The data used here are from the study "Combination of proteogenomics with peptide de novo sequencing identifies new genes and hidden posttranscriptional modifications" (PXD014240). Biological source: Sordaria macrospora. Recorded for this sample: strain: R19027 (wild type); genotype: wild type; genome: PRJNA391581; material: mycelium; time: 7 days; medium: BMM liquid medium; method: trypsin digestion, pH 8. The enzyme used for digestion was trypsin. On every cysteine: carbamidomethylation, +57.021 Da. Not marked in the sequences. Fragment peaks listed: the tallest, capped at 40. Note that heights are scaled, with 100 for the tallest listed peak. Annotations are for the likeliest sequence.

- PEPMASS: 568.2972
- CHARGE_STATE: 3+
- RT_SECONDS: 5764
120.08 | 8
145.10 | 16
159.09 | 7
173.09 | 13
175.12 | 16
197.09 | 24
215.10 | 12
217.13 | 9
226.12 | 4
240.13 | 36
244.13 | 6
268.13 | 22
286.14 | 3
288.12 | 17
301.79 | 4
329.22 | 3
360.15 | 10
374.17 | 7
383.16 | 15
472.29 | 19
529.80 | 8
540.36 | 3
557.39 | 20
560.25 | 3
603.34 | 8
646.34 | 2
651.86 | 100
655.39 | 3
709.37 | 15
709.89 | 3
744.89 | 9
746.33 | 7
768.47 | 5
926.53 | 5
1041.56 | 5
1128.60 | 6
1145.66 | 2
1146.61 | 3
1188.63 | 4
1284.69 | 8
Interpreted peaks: y1 at 175.12, y4 at 557.39, y8(2+) at 472.29, y9(2+) at 529.80, y10(2+) at 603.34, y11(2+) at 651.86, y12(2+) at 709.37, y13(2+) at 744.89, b2 at 215.10, b3 at 286.14, y4-17 at 540.36, y5-17 at 655.39, y6-17 at 768.47, y10-17 at 1188.63, b2-18 at 197.09, b3-18 at 268.13, b4-18 at 383.16, int. TA-28 at 145.10, int. TA at 173.09, int. TAD at 288.12, int. DPF at 360.15, immonium F at 120.08
Likeliest peptide: (ac)-ATADPFDSALDLLRR (confident, 99%)
Formula: C74H119N21O25; Monoisotopic mass: 1701.8686 Da; Precursor mass error: +0.7 ppm; Cleavages seen: 8 of 14; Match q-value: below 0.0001; Protein match: F-actin-capping protein subunit beta (SMACR_05175, A0A8S8ZTX3); Location: 2-16; Protein's organism: Sordaria macrospora; Observed mass: 1701.870 Da; Residues whose order the peaks leave open: A1-T2, S8-D11, L12-R14